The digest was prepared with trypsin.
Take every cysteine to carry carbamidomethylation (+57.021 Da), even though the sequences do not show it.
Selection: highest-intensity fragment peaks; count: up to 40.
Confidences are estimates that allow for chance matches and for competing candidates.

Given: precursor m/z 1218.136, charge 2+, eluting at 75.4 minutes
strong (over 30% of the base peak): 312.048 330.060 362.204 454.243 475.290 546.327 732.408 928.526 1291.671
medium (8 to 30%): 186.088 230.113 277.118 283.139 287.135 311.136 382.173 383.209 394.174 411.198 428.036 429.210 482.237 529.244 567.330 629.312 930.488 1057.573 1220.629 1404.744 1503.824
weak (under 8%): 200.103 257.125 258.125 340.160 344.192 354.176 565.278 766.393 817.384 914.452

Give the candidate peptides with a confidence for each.
TQGAAAFEGVVIAYEPVWAIGTGK - near certain

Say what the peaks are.
186.088 internal-QG | 200.103 internal-GAA | 230.113 b2 | 257.125 internal-QGA | 258.125 internal-WA | 277.118 internal-FE | 287.135 b3 | 340.160 b4-H2O | 344.192 y4-H2O | 362.204 y4 | 383.209 internal-PVW | 411.198 b5-H2O | 429.210 b5 | 454.243 internal-PVWA | 475.290 y5 | 482.237 b6-H2O | 546.327 y6 | 567.330 internal-PVWAI | 629.312 b7-H2O | 732.408 y7 | 914.452 b10-H2O | 928.526 y9 | 1057.573 y10 | 1220.629 y11 | 1291.671 y12 | 1404.744 y13 | 1503.824 y14

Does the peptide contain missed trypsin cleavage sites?
Missed cleavages: none.

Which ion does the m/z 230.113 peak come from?
The m/z 230.113 peak is b2, meaning the first 2 residues (TQ), charge 1+.